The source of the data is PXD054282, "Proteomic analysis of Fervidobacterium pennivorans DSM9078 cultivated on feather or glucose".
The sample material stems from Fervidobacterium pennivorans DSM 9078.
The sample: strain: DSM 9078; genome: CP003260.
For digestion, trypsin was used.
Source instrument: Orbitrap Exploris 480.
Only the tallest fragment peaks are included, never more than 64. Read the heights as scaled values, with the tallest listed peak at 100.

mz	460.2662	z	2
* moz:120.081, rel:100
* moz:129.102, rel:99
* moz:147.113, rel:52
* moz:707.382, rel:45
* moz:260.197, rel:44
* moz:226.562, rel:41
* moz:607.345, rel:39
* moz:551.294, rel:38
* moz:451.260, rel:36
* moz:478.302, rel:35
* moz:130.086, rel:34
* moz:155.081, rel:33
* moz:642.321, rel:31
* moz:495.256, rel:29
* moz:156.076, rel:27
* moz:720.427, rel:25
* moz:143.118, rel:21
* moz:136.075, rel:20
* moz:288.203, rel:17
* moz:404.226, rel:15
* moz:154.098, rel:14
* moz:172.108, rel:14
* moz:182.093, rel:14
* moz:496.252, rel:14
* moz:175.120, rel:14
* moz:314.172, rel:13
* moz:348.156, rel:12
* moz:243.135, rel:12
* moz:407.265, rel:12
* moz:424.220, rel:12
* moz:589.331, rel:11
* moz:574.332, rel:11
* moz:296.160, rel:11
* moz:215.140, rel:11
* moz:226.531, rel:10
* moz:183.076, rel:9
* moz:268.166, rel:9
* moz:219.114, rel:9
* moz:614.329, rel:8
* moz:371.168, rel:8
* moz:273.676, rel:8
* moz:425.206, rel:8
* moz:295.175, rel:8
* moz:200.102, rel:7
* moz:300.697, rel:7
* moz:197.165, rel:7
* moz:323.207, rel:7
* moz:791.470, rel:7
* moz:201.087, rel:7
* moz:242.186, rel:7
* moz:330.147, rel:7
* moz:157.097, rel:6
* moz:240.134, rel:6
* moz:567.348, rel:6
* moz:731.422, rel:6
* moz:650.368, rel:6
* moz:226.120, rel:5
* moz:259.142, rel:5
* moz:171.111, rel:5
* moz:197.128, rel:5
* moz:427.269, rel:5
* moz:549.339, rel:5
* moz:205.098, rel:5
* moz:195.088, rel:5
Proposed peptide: QALEAFLK (prob. 99%)
Error: +0.4 ppm
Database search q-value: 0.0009
Organism: Fervidobacterium pennivorans
Precursor neutral mass: 918.518 Da
Annotation: 120.08 F immonium, 129.10 y1-H2O+, 130.09 y1-NH3+, 147.11 y1+, 172.11 a2+, 182.09 b2-H2O+, 183.08 b2-NH3+, 200.10 b2+, 201.09 internal EA, 215.14 internal LE-CO, 219.11 internal AF, 242.19 y2-H2O+, 243.14 internal LE, 260.20 y2+, 295.18 b3-H2O+, 296.16 b3-NH3+, 314.17 internal ALE, 330.15 internal EAF-H2O, 348.16 internal EAF, 407.27 y3+, 424.22 b4-H2O+, 425.21 b4-NH3+, 451.26 parent-H2O++, 478.30 y4+, 495.26 b5-H2O+, 589.33 y5-H2O+, 607.35 y5+, 642.32 b6-H2O+, 720.43 y6+, 791.47 y7+